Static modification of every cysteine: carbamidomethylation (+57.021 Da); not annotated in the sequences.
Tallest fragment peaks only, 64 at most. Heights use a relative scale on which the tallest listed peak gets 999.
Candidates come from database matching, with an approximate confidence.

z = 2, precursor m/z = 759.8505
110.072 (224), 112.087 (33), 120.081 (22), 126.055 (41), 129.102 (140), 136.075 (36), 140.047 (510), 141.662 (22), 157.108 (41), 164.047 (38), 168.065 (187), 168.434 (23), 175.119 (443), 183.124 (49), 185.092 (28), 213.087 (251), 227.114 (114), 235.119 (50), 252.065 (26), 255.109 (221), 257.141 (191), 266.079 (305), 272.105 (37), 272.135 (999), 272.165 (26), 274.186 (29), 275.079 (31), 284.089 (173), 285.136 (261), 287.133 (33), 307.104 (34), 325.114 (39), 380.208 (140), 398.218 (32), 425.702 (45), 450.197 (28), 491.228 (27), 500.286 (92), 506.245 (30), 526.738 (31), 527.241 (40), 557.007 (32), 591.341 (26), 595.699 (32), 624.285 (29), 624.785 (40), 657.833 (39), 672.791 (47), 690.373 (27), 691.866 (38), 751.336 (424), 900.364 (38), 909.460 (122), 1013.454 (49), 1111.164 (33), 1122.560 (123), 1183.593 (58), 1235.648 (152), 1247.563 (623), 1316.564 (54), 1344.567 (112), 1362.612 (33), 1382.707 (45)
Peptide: RDPHLACMAYER (prob. 0.99)
PTMs: only the fixed ones
Formula: C63H99N21O19S2
Mass error: -0.2 ppm
Share of listed intensity explained: 55%
Protein match: Clathrin heavy chain (NEMVEDRAFT_v1g163153, A7RVC0)
Precursor neutral mass: 1517.686 Da
Stretches of unproven order: P3-H4, Y10-E11
Fragment assignments:
110.072 224 H immonium
112.087 33 R-NH3 immonium
120.081 22 ?
126.055 41 ?
129.102 140 ?
136.075 36 Y immonium
140.047 510 ?
141.662 22 ?
157.108 41 y1-H2O
164.047 38 ?
168.065 187 ?
168.434 23 ?
175.119 443 y1
183.124 49 ?
185.092 28 int. DP-CO
213.087 251 int. DP
227.114 114 ?
235.119 50 int. PH
252.065 26 ?
255.109 221 b2-NH3
257.141 191 ?
266.079 305 ?
272.105 37 ?
272.135 999 b2
272.165 26 ?
274.186 29 ?
275.079 31 ?
284.089 173 ?
285.136 261 ?
287.133 33 y2-NH3
307.104 34 ?
325.114 39 ?
380.208 140 ?
398.218 32 ?
425.702 45 b7²⁺
450.197 28 y3-NH3
491.228 27 b8²⁺
500.286 92 ?
506.245 30 b4
526.738 31 b9²⁺
527.241 40 b9²⁺ M+1
557.007 32 ?
591.341 26 ?
595.699 32 ?
624.285 29 y10²⁺
624.785 40 y10²⁺ M+1
657.833 39 ?
672.791 47 b11²⁺
690.373 27 b6
691.866 38 ?
751.336 424 p-NH3²⁺
900.364 38 y7
909.460 122 ?
1013.454 49 y8
1111.164 33 ?
1122.560 123 ?
1183.593 58 ?
1235.648 152 ?
1247.563 623 y10
1316.564 54 ?
1344.567 112 b11
1362.612 33 y11
1382.707 45 ?

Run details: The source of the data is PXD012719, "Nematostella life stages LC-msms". The sample originates from Nematostella vectensis. Protease: trypsin. Fragmentation was carried out by HCD, with Q Exactive as the instrument.